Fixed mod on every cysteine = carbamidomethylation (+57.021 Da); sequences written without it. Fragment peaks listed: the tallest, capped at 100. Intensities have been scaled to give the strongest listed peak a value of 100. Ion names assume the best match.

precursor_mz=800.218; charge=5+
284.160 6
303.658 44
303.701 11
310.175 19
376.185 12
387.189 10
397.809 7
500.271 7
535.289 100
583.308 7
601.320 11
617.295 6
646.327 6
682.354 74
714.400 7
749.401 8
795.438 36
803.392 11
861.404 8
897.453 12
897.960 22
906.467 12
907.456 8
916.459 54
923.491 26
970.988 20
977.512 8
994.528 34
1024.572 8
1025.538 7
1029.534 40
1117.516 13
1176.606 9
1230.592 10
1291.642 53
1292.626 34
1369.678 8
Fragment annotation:
- 682.354: y11-H2O++
- 897.960: y15++ isotope
- 970.988: y16++
- 897.453: y15++
- 601.320: b6
- 803.392: y13-H2O++
- 749.401: y6
- 907.456: b17-NH3++
- 1024.572: y8
- 714.400: b7
- 583.308: b6-H2O
- 617.295: int(PAGYID)
- 284.160: b3-H2O
Assignment: ITSIADIPAGYIDKENELIFGIQNDELFKLNFMPK (weak, 60%) or something unlisted (weak, 40%)
Neutral mass: 3996.054 Da
Further peaks fit a co-eluting peptide: KEEITDSLLFDLAQIFPQYK (3+, m/z 800.09): y2 310.175, b3 387.189, b4 500.271, y4 535.289, y6 795.438, b8 916.459, y7 923.491, y8 994.528, b10 1176.606, b11 1291.642

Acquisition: The sample comes from Streptococcus mutans serotype C. Experimental condition: material: cytoplasmic membrane; medium: Terleckyj defined medium; genotype: wild type. The peptides come from proteins digested with trypsin. Note that the instrument was Q Exactive HF.